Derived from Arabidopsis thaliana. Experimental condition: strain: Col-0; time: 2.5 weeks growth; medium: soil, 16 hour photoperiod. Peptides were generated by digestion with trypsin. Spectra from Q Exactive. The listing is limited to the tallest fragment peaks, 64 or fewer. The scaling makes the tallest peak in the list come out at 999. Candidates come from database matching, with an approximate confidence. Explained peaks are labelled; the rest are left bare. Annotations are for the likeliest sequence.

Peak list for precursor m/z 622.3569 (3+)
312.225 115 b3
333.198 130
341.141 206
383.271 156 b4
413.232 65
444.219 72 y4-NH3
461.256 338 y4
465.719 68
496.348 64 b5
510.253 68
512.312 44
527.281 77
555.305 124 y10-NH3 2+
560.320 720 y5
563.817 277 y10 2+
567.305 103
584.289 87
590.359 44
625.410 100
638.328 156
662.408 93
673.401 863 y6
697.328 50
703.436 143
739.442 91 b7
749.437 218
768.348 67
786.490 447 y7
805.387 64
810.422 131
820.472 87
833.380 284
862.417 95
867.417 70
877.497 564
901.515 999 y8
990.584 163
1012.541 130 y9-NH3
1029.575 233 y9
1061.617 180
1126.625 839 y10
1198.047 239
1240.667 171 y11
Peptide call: VIVAIENPQDIIVQSAR (0.99)
Modifications: none; Chemical formula: C82H141N23O26; Monoisotopic mass: 1864.0418 Da; Mass error: +3.8 ppm; Explained intensity: 61%; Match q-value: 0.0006; Measured neutral mass: 1864.049 Da; Residues whose order the peaks leave open: V1-V3, Q14-R17